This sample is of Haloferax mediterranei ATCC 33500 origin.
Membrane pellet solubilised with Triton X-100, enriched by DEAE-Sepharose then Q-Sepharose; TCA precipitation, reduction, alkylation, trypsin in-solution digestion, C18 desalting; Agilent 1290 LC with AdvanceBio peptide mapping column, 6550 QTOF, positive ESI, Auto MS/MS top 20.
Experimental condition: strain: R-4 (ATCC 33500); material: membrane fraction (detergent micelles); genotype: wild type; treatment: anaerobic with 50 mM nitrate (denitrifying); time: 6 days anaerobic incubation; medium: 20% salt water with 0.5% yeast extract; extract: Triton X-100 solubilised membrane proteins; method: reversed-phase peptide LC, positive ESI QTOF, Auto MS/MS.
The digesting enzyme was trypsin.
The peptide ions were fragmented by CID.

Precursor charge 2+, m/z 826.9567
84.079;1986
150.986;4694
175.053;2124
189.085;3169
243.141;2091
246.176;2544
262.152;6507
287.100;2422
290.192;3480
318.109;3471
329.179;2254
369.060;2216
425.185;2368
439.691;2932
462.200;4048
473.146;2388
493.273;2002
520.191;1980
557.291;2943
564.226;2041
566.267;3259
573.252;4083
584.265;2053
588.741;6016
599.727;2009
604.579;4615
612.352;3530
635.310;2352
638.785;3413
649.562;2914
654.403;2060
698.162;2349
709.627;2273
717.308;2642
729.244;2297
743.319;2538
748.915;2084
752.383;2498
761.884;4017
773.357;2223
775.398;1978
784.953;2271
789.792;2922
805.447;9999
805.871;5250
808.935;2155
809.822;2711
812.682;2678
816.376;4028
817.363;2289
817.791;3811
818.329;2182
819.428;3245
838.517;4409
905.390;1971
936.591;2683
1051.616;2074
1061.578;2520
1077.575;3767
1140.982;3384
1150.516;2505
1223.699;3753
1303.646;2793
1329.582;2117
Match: GTGDVTADVLAKHVVK(carb)
Est. probability: 0.20
Lower-ranked matches: GTGDVTADVLAK(carb)HVVK (0.20); something unlisted (0.60)
Localization is not certain.
Neutral mass: 1651.899 Da
Labelled peaks (best match): 936.591: y8, 1051.616: y9, 1223.699: y11, 612.352: y11(2+), 584.265: b7-H2O, 84.079: imm(K-NH3)